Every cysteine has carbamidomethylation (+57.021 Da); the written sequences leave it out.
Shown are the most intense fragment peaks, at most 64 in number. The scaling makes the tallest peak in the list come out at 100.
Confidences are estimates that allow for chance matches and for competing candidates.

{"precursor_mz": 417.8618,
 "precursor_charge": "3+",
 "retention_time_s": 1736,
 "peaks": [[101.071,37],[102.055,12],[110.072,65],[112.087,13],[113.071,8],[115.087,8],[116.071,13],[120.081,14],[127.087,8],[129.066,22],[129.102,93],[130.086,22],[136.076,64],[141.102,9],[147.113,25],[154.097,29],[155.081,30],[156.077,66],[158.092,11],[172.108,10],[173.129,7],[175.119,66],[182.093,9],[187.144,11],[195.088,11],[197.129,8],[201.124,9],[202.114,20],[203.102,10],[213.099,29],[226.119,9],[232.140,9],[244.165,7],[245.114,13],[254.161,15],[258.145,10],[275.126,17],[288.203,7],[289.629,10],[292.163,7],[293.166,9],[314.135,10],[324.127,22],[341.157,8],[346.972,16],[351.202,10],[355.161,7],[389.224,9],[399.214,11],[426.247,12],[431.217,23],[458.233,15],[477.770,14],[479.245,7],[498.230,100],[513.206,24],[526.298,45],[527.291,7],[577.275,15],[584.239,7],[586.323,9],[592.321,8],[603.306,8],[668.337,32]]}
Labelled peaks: 156.077 = y1; 213.099 = y2; 341.157 = y3; 513.206 = y5; 584.239 = y6; 254.161 = b2; 498.230 = b4; 668.337 = b6; 195.088 = y2-18; 324.127 = y3-17; 101.071 = immonium Q; 102.055 = immonium E; 110.072 = immonium H; 112.087 = immonium R-17
Interpretation: RPEDIGAGDQGH (0.99)
PTMs: none
Error: -0.3 ppm
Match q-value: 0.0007
Measured neutral mass: 1250.564 Da
Termini: one end was not made by the enzyme
Order not fixed by the main ion series: R1-P2, E3-D4, I5-G6, G8-D9

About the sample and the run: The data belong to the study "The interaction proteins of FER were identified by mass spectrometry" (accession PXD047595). The analysed material came from Arabidopsis thaliana. Immunoprecipitation-mass spectrometry was used to identify proteins interacting with the receptor-like kinase FERONIA in Arabidopsis, using FER-GFP transgenic plants. A control pull-down was compared with FER-GFP pull-downs at 0 h and 6 h. Experimental condition: genotype: FER-GFP transgenic; treatment: FER-GFP pull-down. Proteins were cut into peptides with trypsin. Recorded with HCD fragmentation (instrument: Q Exactive Plus).